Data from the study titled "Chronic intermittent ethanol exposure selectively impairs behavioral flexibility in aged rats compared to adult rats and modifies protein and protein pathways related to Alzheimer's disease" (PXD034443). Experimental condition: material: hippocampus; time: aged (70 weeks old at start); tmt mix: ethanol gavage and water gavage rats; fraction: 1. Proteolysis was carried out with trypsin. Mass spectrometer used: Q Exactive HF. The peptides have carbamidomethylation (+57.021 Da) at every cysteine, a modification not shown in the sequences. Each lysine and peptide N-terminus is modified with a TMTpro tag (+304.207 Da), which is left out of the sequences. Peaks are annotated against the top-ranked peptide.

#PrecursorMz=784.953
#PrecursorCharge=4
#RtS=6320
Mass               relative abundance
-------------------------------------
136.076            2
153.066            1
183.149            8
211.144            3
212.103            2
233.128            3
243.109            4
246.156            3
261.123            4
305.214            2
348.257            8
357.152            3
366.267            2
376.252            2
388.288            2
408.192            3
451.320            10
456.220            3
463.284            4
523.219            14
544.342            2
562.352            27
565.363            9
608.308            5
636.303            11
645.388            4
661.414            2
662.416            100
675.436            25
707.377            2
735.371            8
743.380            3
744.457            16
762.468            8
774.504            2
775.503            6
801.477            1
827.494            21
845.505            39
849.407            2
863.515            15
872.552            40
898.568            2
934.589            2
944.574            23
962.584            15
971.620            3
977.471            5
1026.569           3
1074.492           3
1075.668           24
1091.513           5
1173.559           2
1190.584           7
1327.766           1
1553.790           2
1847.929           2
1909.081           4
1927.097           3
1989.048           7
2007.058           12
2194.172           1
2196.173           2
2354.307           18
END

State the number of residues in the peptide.
23 amino acid residues.

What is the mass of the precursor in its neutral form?
Computed: 3135.783 Da. Method: (m/z − 1.00728) × 4.

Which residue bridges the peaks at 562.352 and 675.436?
For a gap of 113.084, the match is leucine or isoleucine (L/I), with residue mass 113.084.

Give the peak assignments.
451.320,y1
565.363,y2
662.416,y3
775.503,y4
872.552,y5
971.620,y6
1327.766,y9
376.252,b1
463.284,b2
562.352,b3
675.436,b4
762.468,b5
863.515,b6
962.584,b7
1075.668,b8
645.388,y3-NH3
544.342,b3-H2O
744.457,b5-H2O
845.505,b6-H2O
944.574,b7-H2O
348.257,a1
934.589,a7
183.149,internal-LP-CO
211.144,internal-LP
212.103,internal-PN
233.128,internal-PY-CO
243.109,internal-NQ
261.123,internal-PY
357.152,internal-NQN
408.192,internal-PYF
456.220,internal-VNQN
523.219,internal-PYFD
636.303,internal-PYFDL
735.371,internal-PYFDLV
136.076,immonium Y
305.214,whole tag

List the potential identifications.
ASVLSTVLPYFDLVNQNVPIPNK - 99%

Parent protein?
Monooxygenase, DBH-like 1 (Moxd1, A0ABK0LIP5), residues 214 to 236.

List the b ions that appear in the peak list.
b1, b2, b3, b4, b5, b6, b7 and b8.

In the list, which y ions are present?
y1, y2, y3, y4, y5, y6 and y9.

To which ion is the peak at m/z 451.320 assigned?
The peak at m/z 451.320 is y1: the last residue (K), charge 1+.